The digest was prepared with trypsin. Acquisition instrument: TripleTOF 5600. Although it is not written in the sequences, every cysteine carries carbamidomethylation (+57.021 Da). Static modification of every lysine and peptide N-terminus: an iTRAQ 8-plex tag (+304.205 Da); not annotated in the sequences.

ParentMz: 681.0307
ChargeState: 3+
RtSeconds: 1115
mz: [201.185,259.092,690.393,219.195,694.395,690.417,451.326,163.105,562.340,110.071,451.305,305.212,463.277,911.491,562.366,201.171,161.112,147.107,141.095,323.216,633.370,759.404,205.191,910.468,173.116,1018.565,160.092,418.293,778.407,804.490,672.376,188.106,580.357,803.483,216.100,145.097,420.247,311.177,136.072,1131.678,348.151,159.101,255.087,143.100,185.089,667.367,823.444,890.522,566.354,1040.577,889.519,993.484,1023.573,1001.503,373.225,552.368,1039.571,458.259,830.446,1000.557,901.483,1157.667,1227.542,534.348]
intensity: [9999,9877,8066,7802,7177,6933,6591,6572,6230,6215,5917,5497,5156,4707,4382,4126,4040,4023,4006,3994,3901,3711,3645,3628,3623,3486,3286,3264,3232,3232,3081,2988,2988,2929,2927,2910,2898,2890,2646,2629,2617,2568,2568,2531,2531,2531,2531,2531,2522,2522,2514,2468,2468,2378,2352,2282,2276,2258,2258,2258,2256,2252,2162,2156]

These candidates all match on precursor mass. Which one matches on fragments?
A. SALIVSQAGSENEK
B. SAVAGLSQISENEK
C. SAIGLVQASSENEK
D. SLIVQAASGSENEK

B: SAVAGLSQISENEK. b and y ions matched to peaks: 7 for A, 14 for B, 8 for C and 6 for D.

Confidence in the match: firm, 99%
Peaks accounted for: intact tag = 305.212 | y1 = 451.326 | b2 = 463.277 | a3 = 534.348 | b3 = 562.340 | y2 = 580.357 | b4 = 633.370 | y9-H2O(2+) = 667.367 | b5-H2O = 672.376 | b5 = 690.417 | y3 = 694.395 | b6 = 803.483 | y4 = 823.444 | b7 = 890.522 | y5 = 910.468 | b8-H2O = 1000.557 | b8 = 1018.565 | y6 = 1023.573 | b9 = 1131.678